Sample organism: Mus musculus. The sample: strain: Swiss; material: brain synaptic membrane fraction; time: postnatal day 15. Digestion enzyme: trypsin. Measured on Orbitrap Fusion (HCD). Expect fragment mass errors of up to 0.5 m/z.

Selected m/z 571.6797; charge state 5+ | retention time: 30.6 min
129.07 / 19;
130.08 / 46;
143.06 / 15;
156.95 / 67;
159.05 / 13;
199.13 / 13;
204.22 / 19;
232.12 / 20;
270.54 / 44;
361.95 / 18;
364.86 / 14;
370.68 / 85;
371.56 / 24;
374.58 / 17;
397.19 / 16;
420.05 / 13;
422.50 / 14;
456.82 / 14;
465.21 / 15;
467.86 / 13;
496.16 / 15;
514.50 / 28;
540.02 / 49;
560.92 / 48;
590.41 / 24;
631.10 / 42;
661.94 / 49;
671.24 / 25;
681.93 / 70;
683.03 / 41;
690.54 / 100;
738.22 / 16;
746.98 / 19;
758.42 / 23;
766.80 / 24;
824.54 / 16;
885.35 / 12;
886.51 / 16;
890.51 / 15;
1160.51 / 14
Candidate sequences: {"RAPTRGTPPWSDGLTTDDSERPQEGK": "90%"}
Formula: C119H188N38O44
Calculated mass: 2853.3642 Da
Precursor mass error: -0.7 ppm
Explained intensity: 43%
Protein match: Rab-like protein 6 (Rabl6, Q5U3K5)
Residues: 520-545
Organism: Mus musculus
Marked peaks:
a1 or y1-H2O 129.07
y1-NH3 130.08
immonium W 159.05
y2 204.22
b7^2 370.68
y7^2 422.50
b9^2 467.86
b10^2 560.92
b12^2 661.94
b13^2 690.54
y13^2 or b14-H2O^2 738.22
b14^2 746.98
y14^2 or b21^3 766.80
y15^2 824.54
y10 1160.51